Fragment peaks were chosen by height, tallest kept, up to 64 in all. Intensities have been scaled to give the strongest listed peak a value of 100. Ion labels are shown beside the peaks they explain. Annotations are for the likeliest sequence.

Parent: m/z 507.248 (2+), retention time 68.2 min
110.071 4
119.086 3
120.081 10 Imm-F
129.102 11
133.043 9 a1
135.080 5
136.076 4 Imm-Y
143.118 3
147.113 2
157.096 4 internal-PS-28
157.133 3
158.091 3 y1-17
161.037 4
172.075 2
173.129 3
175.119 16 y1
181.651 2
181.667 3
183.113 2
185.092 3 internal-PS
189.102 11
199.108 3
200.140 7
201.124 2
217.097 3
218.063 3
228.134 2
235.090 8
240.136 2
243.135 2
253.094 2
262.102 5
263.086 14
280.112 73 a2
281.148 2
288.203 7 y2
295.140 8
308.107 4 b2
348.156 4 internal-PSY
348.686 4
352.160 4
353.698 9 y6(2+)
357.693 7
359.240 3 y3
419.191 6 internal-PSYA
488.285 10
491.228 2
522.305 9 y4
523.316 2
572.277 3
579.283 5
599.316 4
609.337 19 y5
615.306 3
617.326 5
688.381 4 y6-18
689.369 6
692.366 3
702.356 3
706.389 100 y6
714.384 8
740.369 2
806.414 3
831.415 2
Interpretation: C[Carbamidomethyl]FPSYALR
Assignment confidence: 0.99
Explained intensity: 60% | Bonds covered: 6 of 7 | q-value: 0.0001 | Species: Mycobacterium tuberculosis | Neutral mass: 1012.481 Da | Order not fixed by the main ion series: C1-F2

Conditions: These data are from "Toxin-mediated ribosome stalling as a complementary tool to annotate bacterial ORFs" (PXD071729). Species: Mycobacterium tuberculosis H37Rv. Protease for the digest: trypsin. Measurements were performed with Orbitrap Eclipse as the instrument.